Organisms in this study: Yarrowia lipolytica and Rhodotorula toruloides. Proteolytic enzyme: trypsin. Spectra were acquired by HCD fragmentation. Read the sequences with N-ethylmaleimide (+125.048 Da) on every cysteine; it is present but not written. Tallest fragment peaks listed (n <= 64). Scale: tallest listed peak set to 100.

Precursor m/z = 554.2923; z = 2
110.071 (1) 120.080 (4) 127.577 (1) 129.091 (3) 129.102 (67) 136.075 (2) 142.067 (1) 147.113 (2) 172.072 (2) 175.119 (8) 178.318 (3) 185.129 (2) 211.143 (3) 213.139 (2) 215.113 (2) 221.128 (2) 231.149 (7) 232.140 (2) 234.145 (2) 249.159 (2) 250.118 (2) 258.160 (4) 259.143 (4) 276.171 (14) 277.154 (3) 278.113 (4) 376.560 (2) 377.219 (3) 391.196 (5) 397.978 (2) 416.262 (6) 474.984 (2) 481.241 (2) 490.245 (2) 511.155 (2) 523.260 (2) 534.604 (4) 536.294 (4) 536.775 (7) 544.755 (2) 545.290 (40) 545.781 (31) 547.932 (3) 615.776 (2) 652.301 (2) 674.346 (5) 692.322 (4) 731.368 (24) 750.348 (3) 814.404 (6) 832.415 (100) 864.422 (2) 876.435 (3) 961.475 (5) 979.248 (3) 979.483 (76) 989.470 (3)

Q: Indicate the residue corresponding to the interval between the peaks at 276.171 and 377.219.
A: The match is threonine (T): gap 101.048, residue mass 101.048.

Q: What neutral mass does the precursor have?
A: Taking the proton mass 1.00728 off the m/z and then multiplying by 2 gives 1106.570 Da.

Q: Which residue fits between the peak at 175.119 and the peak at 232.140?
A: The peaks are 57.021 apart, matching glycine (G) with residue mass 57.021.

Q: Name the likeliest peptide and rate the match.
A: KFTGEEALGR
Certainty: confident
Competing matches: nothing close

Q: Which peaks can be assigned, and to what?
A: Imm-F 120.08 | y1 175.12 | AL internal 185.13 | y2-17 215.11 | y2 232.14 | b2-18 258.16 | b2-17 259.14 | b2 276.17 | b3 377.22 | y4 416.26 | y9-18(2+) 481.24 | y9(2+) 490.25 | precursor-18(2+) 545.29 | precursor-17(2+) 545.78 | y6 674.35 | b6 692.32 | y7 731.37 | y8-18 814.40 | y8 832.42 | y9-18 961.48 | y9 979.48

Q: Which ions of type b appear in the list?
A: b2, b3 and b6.

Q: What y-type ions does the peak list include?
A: y1, y2, y4, y6, y7, y8 and y9.

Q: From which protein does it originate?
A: RHTO0S07e08196g1_1 (RHTO0S_07e08196g, A0A061B0T4, Rhodotorula toruloides), residues 136 to 145 (shared; other genes: 2).